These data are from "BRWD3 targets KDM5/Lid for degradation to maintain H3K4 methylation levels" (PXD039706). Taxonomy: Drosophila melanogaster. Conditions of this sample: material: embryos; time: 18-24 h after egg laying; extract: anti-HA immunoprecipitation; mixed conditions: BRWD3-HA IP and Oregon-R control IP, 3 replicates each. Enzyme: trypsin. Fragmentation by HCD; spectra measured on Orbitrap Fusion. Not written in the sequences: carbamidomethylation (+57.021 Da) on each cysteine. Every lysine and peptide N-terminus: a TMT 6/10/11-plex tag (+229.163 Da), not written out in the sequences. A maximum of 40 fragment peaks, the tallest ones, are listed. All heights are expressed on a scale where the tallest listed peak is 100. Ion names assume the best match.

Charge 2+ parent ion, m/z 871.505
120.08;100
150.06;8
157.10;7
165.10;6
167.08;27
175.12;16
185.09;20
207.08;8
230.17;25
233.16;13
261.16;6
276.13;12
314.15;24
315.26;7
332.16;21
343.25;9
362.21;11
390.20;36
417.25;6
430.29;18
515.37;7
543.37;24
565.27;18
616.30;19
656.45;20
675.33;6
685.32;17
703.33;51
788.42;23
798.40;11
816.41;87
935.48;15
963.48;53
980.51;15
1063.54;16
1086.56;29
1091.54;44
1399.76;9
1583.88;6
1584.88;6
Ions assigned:
* 175.12 = y1 +R
* 565.27 = y4 +QFD
* 1086.56 = y9
* 1399.76 = y12 +SLL
* 343.25 = b1 +L
* 430.29 = b2 +S
* 543.37 = b3 +L
* 656.45 = b4 +L
* 315.26 = a1
* 515.37 = a3
* 120.08 = F immonium
* 230.17 = intact tag
Suggested sequence: LSLLPPVLDQFDR
Match probability: 0.99
Elemental formula: C78[13C]4H133N18[15N]O22
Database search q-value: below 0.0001
Protein match: Lethal (3) 80Fj, isoform A (l(3)80Fj, Q7PLL6)
Location: 1168-1180
Neutral mass: 1740.995 Da